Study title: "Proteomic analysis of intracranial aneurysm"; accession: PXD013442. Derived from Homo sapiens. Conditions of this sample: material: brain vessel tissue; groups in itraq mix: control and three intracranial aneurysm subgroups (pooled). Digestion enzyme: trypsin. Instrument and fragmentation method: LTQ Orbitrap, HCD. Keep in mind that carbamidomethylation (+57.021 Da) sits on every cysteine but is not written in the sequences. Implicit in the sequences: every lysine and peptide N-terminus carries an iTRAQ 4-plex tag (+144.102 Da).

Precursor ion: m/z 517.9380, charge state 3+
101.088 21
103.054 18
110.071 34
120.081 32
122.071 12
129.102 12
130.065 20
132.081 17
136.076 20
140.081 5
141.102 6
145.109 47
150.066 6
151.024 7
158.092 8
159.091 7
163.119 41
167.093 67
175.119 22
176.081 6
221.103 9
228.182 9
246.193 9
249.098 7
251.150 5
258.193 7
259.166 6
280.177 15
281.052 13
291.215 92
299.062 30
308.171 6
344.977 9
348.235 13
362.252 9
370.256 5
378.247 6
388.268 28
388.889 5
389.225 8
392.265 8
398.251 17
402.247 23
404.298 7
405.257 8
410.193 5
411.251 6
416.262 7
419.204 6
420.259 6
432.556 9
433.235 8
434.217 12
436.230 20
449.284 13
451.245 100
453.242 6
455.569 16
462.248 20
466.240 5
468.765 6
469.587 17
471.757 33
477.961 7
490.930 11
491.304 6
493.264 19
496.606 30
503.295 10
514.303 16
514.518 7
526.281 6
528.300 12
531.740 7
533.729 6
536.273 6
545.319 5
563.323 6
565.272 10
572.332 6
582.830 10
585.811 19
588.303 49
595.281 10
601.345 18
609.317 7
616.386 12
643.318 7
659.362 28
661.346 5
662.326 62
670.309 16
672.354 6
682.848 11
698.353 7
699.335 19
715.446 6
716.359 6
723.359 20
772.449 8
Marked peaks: 291.215 y1+ +K | 451.245 y2+ +C | 588.303 y3+ +H | 716.359 y4+ +Q | 258.193 b1+ +L | 462.248 b3+ +GM(ox) | 609.317 b4+ +F | 723.359 b5+ +N | 433.235 y2-H2O+ | 434.217 y2-NH3+ | 698.353 y4-H2O+ | 699.335 y4-NH3+ | 398.251 b3-CH4SO+ | 545.319 b4-CH4SO+ | 659.362 b5-CH4SO+ | 772.449 b6-CH4SO+ | 496.606 p-CH4SO+++ | 110.071 Imm-H | 120.081 Imm-F | 145.109 tag ion
Candidate: LGM(ox)FNIQHCK 99%
Mods: oxidation on M3 | Formula: C62[13C]6H110N18[15N]2O17S2 | Calculated monoisotopic mass: 1550.7941 Da | Mass error: -1.3 ppm | Intensity explained: 35% | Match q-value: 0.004 | Protein: Alpha-1-antitrypsin (SERPINA1, P01009) | Location: 248-257 | Taxon: Homo sapiens | Observed mass: 1550.792 Da | Order taken from the database: G2-M3